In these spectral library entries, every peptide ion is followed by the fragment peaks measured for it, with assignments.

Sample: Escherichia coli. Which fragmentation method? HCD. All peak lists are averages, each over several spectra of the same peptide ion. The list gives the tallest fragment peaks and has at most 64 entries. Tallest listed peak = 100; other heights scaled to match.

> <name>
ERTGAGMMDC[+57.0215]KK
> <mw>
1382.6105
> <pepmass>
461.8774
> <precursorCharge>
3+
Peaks
- 101.071|5%
- 102.055|6% a1
- 104.053|86% M immonium
- 110.072|13%
- 113.071|7%
- 129.102|38% y1-H2O
- 130.086|8% y1-NH3
- 133.043|7% C(cam) immonium
- 147.113|12% y1
- 149.045|4%
- 157.133|9%
- 161.074|4%
- 167.055|6%
- 169.133|6%
- 175.119|11%
- 180.102|12%
- 197.128|5%
- 199.071|4%
- 218.123|7% y3++
- 233.132|10%
- 244.135|6%
- 261.127|5%
- 271.122|3%
- 272.106|4%
- 272.172|7%
- 275.208|9% y2
- 276.065|8% internal DC[+57.0215]
- 289.133|13% internal C[+57.0215]K
- 314.164|7%
- 338.165|4%
- 341.018|11%
- 341.157|13% y5++
- 359.028|84%
- 406.676|5% y6++
- 407.105|8% internal MDC[+57.0215]
- 426.210|5% b4-H2O
- 429.089|51%
- 429.222|10%
- 435.187|4% y7++
- 435.239|25% y3
- 444.220|13% b4
- 445.120|8%
- 445.876|3%
- 487.263|9% a5
- 499.264|4%
- 515.258|12% b5
- 544.284|13% a6
- 550.265|42% y4
- 554.269|6% b6-H2O
- 560.277|4%
- 568.295|6%
- 572.279|100% b6
- 628.264|4%
- 661.321|22%
- 674.321|4%
- 675.323|22% a7
- 681.305|54% y5
- 703.319|36% b7
- 738.318|5%
- 784.393|5%
- 808.349|6%
- 812.345|6% y6
- 869.366|5% y7
- 949.385|5% b9
Assignment confidence: confident, 99%

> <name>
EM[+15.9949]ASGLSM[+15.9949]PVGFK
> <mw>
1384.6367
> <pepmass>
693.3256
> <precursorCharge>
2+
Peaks
- 101.071|10%
- 102.055|13% a1
- 110.071|60%
- 120.081|100% F immonium
- 129.102|58% y1-H2O
- 130.086|32% y1-NH3
- 136.076|27%
- 143.118|10%
- 147.113|68% y1
- 157.098|13%
- 157.133|16%
- 159.076|11%
- 165.102|34%
- 167.082|33%
- 169.133|17%
- 173.129|9%
- 175.119|52%
- 178.050|11%
- 185.092|20%
- 187.108|15%
- 187.145|12%
- 195.077|40%
- 196.061|53%
- 197.128|10%
- 199.181|11%
- 200.102|11%
- 200.139|13%
- 201.123|36%
- 213.087|29% b2-CH4SO
- 215.139|16%
- 216.098|9% internal ASG
- 218.150|31%
- 225.098|18%
- 231.098|44%
- 241.081|11%
- 244.093|14%
- 244.166|12%
- 251.150|11%
- 259.073|84% b2-H2O
- 259.094|25%
- 271.140|14%
- 277.085|28% b2
- 294.181|9% y2
- 301.130|43%
- 317.219|17%
- 330.112|29% b3-H2O
- 348.121|11% b3
- 351.202|38% y3
- 414.215|18%
- 417.144|9% b4-H2O
- 456.154|16%
- 547.324|71% y5
- 630.362|10% y6-CH4SO
- 717.394|22% y7-CH4SO
- 781.392|23% y7
- 820.405|12%
- 866.392|10%
- 887.499|20% y9-CH4SO
- 972.505|14%
- 974.532|19% y10-CH4SO
- 1038.536|15% y10
- 1045.571|17% y11-CH4SO
- 1108.532|13%
- 1109.548|21%
Assignment confidence: confident, 99%

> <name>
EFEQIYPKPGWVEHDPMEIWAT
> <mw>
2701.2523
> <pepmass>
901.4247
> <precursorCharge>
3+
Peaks
- 101.071|4% Q immonium
- 102.055|9% a1
- 110.072|4% H immonium
- 120.066|15% y1
- 120.081|10% F immonium
- 129.102|9%
- 130.050|8%
- 130.065|36%
- 132.081|11%
- 136.076|4% Y immonium
- 159.092|100% W immonium
- 173.092|21% y2-H2O
- 175.119|4%
- 187.086|7%
- 191.102|15% y2
- 215.139|5%
- 229.100|4% internal PM
- 230.129|7% internal WA-CO
- 231.113|8%
- 240.098|6% internal EQ-H2O
- 242.150|6% internal QI
- 244.165|11%
- 249.123|12% a2
- 258.106|6% internal EQ
- 258.125|8% internal WA
- 259.107|11% b2-H2O
- 277.118|8% b2
- 342.142|4%
- 358.143|10% internal PME
- 359.172|9% y3-H2O
- 360.153|5%
- 377.180|4% y3
- 388.148|9% b3-H2O
- 405.176|8% internal FEQ
- 406.157|5% b3
- 471.227|6% internal PMEI
- 473.171|4% internal DPME
- 516.207|12% b4-H2O
- 534.219|13% b4
- 619.312|4% y5
- 629.293|10% b5-H2O
- 630.289|5% b5-H2O iso1
- 647.302|10% b5
- 702.325|6%
- 783.856|7%
- 810.368|6% b6
- 840.400|5%
- 873.472|5%
- 919.431|5% b15-H2O++
- 928.432|11% b15++
- 968.951|4%
- 1042.483|5% b17++
- 1047.501|4%
- 1093.509|6%
- 1097.994|7% b18-H2O++
- 1107.004|20% b18++
- 1149.549|4%
- 1154.557|4%
- 1163.542|9% b19++
- 1178.499|3%
- 1209.559|7%
- 1374.693|4%
- 1403.652|6%
- 1516.716|7%
Assignment confidence: confident, 99%

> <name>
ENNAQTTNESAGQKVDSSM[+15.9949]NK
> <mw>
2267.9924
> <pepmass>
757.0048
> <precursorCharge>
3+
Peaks
- 158.092|9%
- 199.072|12%
- 208.072|14%
- 226.082|48% b2-H2O
- 227.066|8% b2-NH3
- 244.093|47% b2
- 261.156|17% y2
- 295.104|11%
- 323.099|26%
- 340.125|100% b3-H2O
- 341.109|22% b3-NH3
- 349.114|12% internal SM[+15.9949]N
- 358.136|25% b3
- 383.167|15%
- 394.136|15%
- 411.163|53% b4-H2O
- 412.150|13% b4-NH3
- 429.173|18% b4
- 518.255|13% y5-CH4SO
- 582.256|33% y5
- 634.300|21% y12++
- 697.282|34% y6
- 698.823|13% y13++
- 774.369|15% y15-CH4SO++
- 796.350|26% y7
- 806.368|49% y15++
- 824.892|28% y16-CH4SO++
- 847.885|12% y16-H2O++
- 848.383|15% y16-NH3++
- 856.891|89% y16++
- 880.411|18%
- 903.404|15%
- 911.915|16% y17-H2O++
- 912.410|47% y17-NH3++
- 920.921|33% y17++
- 924.443|24% y8
- 956.439|24% y18++
- 1109.526|21% y10
- 1180.563|13% y11
- 1267.592|16% y12
Assignment confidence: confident, 99%